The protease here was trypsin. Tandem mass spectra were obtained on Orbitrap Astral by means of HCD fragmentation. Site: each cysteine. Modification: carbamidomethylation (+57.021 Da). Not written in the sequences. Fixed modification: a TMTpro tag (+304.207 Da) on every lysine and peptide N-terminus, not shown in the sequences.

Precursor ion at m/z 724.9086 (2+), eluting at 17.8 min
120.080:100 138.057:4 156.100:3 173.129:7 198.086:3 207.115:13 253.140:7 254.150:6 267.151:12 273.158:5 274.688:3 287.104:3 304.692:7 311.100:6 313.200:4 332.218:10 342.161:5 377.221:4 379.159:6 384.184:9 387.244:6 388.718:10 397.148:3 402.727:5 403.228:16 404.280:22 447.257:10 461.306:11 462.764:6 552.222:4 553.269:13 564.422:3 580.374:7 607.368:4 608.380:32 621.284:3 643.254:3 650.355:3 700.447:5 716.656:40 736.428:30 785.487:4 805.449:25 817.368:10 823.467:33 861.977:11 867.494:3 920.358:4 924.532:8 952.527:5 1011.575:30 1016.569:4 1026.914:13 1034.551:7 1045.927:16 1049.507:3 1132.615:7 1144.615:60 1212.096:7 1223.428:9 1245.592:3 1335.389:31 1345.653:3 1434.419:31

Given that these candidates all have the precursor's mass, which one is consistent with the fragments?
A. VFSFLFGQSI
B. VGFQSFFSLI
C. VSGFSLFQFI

B
Matching b and y ions: 1 for A, 6 for B and 1 for C.

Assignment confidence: firm, 99%
Marked peaks: 120.080 -> imm F, 823.467 -> b5, 608.380 -> b3, 736.428 -> b4, 805.449 -> b5-18, 404.280 -> b1, 461.306 -> b2, 332.218 -> y3, 580.374 -> a3, 952.527 -> b6-18